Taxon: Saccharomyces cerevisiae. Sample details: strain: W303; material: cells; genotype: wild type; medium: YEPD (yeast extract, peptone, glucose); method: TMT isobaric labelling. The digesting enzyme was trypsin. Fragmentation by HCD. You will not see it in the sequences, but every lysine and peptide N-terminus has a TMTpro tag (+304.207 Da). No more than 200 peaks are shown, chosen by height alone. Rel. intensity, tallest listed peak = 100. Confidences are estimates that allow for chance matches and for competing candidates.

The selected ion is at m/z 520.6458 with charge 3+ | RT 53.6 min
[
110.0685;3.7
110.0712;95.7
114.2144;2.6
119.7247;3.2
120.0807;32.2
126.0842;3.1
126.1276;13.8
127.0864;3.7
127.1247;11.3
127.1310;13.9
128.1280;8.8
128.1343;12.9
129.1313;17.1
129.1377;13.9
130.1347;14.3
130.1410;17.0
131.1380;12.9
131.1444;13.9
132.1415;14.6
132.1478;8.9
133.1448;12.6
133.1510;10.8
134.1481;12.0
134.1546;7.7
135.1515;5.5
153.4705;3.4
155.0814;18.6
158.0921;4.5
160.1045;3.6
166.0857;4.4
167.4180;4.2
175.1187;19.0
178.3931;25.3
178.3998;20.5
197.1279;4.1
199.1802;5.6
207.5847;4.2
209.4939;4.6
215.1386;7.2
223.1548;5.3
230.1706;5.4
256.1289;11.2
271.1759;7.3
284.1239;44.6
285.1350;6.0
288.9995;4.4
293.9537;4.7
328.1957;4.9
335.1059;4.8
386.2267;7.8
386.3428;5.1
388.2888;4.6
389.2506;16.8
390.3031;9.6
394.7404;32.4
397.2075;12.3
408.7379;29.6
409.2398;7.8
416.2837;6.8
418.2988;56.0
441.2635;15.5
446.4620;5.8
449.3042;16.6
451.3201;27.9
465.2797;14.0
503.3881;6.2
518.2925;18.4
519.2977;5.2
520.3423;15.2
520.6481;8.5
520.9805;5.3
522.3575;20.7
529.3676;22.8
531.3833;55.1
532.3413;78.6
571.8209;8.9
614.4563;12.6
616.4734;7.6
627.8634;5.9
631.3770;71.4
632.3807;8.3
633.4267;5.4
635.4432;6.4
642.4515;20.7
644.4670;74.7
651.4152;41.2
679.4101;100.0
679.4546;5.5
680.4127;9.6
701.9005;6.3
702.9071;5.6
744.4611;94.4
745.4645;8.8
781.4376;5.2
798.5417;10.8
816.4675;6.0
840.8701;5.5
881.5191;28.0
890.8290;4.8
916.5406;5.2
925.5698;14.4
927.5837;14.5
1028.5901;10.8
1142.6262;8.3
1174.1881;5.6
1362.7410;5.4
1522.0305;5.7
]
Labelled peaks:
ion	m/z
y1 +R	175.1187
y3 +TI	389.2506
y4 +E	518.2925
y5 +L	631.3770
y6 +L	744.4611
y7 +H	881.5191
y7++	441.2635
y8 +F	1028.5901
y9 +N	1142.6262
y9++	571.8209
b1 +L	418.2988
b2 +N	532.3413
b3 +F	679.4101
b4 +H	816.4675
b4++	408.7379
b5++ +L	465.2797
y1-NH3	158.0921
y2-NH3	271.1759
b8-H2O++	627.8634
a1	390.3031
a3	651.4152
p+++	520.6481
int(TI-H2O)	197.1279
int(TI)	215.1386
int(FH)	285.1350
immonium H	110.0712
immonium F	120.0807
reporter ion	126.1276
reporter ion	127.1247
reporter ion	127.1310
reporter ion	128.1280
reporter ion	128.1343
reporter ion	129.1313
reporter ion	129.1377
reporter ion	130.1347
reporter ion	130.1410
reporter ion	131.1380
reporter ion	131.1444
reporter ion	132.1415
reporter ion	132.1478
reporter ion	133.1448
reporter ion	133.1510
reporter ion	134.1481
reporter ion	134.1546
reporter ion	135.1515
b4++ 13C	409.2398
y4 13C	519.2977
p+++ 13C	520.9805
y5 13C	632.3807
b3 13C	680.4127
y6 13C	745.4645
Interpretation: LNFHLLETIR
Certainty: 99%
Mass error: -0.0 ppm
Intensity explained: 62%
Cleavages seen: 8 of 9
Protein match: tRNA A64-2'-O-ribosylphosphate transferase (RIT1, P23796)
Protein positions: 108-117
Taxon: Saccharomyces cerevisiae
Neutral mass: 1558.916 Da
Order not shown by the fragments: T8-I9